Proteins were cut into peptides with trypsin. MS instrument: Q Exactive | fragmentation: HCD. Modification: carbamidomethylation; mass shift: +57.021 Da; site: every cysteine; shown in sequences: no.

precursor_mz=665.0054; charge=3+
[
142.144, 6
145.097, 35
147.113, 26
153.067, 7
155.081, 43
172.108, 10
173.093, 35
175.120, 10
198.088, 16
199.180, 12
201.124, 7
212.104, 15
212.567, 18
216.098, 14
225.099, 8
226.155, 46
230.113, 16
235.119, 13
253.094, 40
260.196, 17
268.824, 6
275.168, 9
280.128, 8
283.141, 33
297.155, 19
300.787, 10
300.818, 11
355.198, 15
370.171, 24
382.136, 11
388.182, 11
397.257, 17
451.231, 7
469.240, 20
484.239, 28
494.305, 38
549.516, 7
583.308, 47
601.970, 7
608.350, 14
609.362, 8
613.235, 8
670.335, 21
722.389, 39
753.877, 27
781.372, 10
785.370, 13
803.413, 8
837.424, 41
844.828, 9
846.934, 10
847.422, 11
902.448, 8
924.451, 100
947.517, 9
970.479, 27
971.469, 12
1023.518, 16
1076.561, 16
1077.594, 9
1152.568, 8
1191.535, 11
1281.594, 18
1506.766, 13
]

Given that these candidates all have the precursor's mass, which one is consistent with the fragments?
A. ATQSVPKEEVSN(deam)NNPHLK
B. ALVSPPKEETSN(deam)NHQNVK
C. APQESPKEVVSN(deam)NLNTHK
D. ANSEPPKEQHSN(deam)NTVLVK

A, sequence ATQSVPKEEVSN(deam)NNPHLK. Counting the matched b and y ions gives 18 for A, 1 for B, 3 for C and 1 for D.

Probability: 90%
Next best: ATQSVPKEEVSNN(deam)NPHLK (10%)
Assignments, assuming the first: 145.097 -> a2, 147.113 -> y1, 155.081 -> b2-18, 173.093 -> b2, 198.088 -> internal QS-18, 212.104 -> internal NP, 216.098 -> internal QS, 226.155 -> internal PK, 230.113 -> internal TQ, 235.119 -> internal PH, 260.196 -> y2, 283.141 -> b3-18, 355.198 -> internal PKE, 370.171 -> b4-18, 388.182 -> b4, 397.257 -> y3, 469.240 -> b5-18, 484.239 -> internal PKEE, 494.305 -> y4, 583.308 -> internal PKEEV, 608.350 -> y5, 670.335 -> internal PKEEVS, 722.389 -> y6, 753.877 -> y13^2+, 803.413 -> y14^2+, 837.424 -> y7, 846.934 -> y15^2+, 902.448 -> y16-17^2+, 924.451 -> y8, 970.479 -> b9, 1023.518 -> y9, 1152.568 -> y10, 1281.594 -> y11, 1506.766 -> y13